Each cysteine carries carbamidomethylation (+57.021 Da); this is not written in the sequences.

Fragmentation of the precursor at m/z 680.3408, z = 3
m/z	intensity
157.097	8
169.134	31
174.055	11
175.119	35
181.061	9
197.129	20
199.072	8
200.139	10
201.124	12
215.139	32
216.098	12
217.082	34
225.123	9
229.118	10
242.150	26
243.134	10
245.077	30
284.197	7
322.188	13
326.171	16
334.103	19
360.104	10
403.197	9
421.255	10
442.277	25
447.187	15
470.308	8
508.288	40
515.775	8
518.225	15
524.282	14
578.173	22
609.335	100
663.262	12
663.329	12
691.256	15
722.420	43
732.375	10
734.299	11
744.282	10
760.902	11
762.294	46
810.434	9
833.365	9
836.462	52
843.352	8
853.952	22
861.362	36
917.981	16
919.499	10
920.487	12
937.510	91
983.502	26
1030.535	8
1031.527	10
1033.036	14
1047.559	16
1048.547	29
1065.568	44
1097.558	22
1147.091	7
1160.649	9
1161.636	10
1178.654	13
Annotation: 609.335 = y5 | 937.510 = y8 | 836.462 = y7 | 762.294 = b6 | 1065.568 = y9 | 722.420 = y6 | 508.288 = y4 | 861.362 = b7 | 175.119 = y1 | 217.082 = a2 | 215.139 = internal-LT | 245.077 = b2 | 1048.547 = y9-NH3 | 242.150 = internal-IQ | 578.173 = b4 | 197.129 = internal-LT-H2O | 334.103 = internal-DW[+31.9898] | 1047.559 = y9-H2O | 518.225 = internal-DW[+31.9898]LA | 691.256 = b5 | 447.187 = internal-DW[+31.9898]L | 524.282 = y9-H2O^2 | 1178.654 = y10 | 322.188 = y2 | 920.487 = y8-NH3 | 216.098 = internal-TN | 663.262 = a5 | 734.299 = a6 | 744.282 = b6-H2O | 919.499 = y8-H2O | 360.104 = b3 | 421.255 = y3 | 1161.636 = y10-NH3 | 833.365 = a7 | 403.197 = internal-W[+31.9898]LA | 1160.649 = y10-H2O | 843.352 = b7-H2O | 284.197 = internal-LAV
Candidates:
#1 DEDW[+31.9898]LAVIQTNLTSVFR - 90%
Modifications: dioxidation on W4; Formula: C90H139N23O31; Explained intensity: 73%; Bond coverage: 15 of 16; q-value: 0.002; Protein: 3-oxoacyl-[acyl-carrier-protein] reductase (fabG, Q0K8M1); Protein's organism: Cupriavidus necator; Precursor neutral mass: 2038.001 Da; Order taken from the database: D1-E2

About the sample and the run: Species of origin: Cupriavidus necator H16. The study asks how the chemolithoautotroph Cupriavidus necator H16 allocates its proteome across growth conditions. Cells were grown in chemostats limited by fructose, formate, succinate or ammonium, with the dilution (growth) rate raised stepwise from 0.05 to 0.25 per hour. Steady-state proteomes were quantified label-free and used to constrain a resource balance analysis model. Conditions of this sample: strain: H16 (DSM 428); genome: GCA_000009285.2; material: whole cells; setting: chemostat steady state; medium: minimal medium, ammonium limitation (fructose carbon source); dilution rate: 0.25 per hour. The sample was digested using trypsin. Spectra were recorded on Q Exactive HF using HCD fragmentation.